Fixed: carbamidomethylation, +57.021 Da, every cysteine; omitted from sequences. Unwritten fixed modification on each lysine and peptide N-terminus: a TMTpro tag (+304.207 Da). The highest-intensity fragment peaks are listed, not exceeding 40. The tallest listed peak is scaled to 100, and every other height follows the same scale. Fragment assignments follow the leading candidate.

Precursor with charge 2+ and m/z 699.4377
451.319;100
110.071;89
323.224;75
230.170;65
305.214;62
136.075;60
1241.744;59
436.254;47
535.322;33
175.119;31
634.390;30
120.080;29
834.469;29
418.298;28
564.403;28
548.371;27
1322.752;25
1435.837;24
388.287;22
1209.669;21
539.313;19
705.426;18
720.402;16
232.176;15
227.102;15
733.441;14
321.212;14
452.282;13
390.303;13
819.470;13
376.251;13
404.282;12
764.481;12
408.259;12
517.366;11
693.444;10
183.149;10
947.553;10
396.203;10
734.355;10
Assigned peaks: 305.214 [tag ion], 408.259 [a1], 436.254 [b1], 451.319 [y1], 535.322 [b2], 564.403 [y2], 634.390 [b3], 693.444 [y3], 705.426 [b4], 764.481 [y4], 834.469 [b5], 947.553 [b6]
Best candidate: MVVAELK
Conf.: very high, 99%
Alternative assignments: none in contention
Modified residues: only the fixed ones
Formula: C51[13C]14H114N10[15N]4O16S
Theoretical neutral mass: 1396.8609 Da
Intensity explained: 34%
Bond coverage: 6 of 6
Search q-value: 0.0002
Source protein: A-kinase anchor protein 9 (Akap9, Q70FJ1)
Order not shown by the fragments: none

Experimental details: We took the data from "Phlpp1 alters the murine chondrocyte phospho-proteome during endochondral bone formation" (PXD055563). The sample was taken from Mus musculus. Recorded for this sample: material: chondrocytes; extract: total protein (unenriched); fraction: 01. Protease used: trypsin. For these measurements the instrument was Orbitrap Fusion Lumos.